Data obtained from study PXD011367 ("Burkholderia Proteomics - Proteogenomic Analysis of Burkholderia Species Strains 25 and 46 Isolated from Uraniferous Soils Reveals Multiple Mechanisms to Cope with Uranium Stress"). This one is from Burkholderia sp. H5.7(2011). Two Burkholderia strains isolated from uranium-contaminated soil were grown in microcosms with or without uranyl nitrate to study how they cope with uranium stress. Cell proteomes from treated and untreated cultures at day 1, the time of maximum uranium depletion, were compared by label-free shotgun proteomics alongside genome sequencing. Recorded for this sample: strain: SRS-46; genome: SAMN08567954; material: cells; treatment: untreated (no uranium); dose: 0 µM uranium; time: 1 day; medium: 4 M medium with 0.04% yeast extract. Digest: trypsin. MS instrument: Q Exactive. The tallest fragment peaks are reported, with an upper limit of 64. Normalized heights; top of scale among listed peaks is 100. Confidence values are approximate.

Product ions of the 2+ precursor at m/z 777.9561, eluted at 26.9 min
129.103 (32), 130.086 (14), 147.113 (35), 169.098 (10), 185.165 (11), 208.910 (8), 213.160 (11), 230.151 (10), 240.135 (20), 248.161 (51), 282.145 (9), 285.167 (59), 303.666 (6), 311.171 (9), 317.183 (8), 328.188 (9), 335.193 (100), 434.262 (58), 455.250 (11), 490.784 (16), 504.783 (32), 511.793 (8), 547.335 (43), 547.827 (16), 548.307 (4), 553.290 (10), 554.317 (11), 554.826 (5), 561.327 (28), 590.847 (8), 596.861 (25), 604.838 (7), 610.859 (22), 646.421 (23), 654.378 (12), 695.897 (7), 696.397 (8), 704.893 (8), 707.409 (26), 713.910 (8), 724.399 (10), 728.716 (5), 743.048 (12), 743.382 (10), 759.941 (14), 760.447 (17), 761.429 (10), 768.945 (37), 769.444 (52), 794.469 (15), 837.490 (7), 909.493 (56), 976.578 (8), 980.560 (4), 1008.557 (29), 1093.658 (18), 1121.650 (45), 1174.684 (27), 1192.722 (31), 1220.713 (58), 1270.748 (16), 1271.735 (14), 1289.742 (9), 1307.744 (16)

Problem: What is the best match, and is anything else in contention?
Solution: GARPGNKIDVIVSTK 99%

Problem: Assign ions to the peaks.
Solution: 335.193: y(3)+ | 285.167: b(3)+ | 434.262: y(4)+ | 1220.713: b(12)+ | 909.493: b(9)+ | 769.444: parent-NH3++ | 248.161: y(2)+ | 1121.650: b(11)+ | 768.945: parent-H2O++ | 147.113: y(1)+ | 129.103: y(1)-H2O+ | 504.783: b(10)++ | 1192.722: a(12)+ | 1008.557: b(10)+ | 561.327: b(11)++ | 646.421: y(6)+ | 610.859: b(12)++ | 1307.744: b(13)+ | 1270.748: y(12)+ | 794.469: b(8)+ | 130.086: y(1)-NH3+ | 654.378: b(13)++ | 455.250: b(9)++ | 213.160: int. VI | 185.165: int. VI-CO | 553.290: b(6)+ | 230.151: y(2)-H2O+ | 1289.742: b(13)-H2O+ | 328.188: int. IDV | 317.183: y(3)-H2O+ | 704.893: b(14)++ | 696.397: b(14)-NH3++ | 695.897: b(14)-H2O++ | 980.560: a(10)+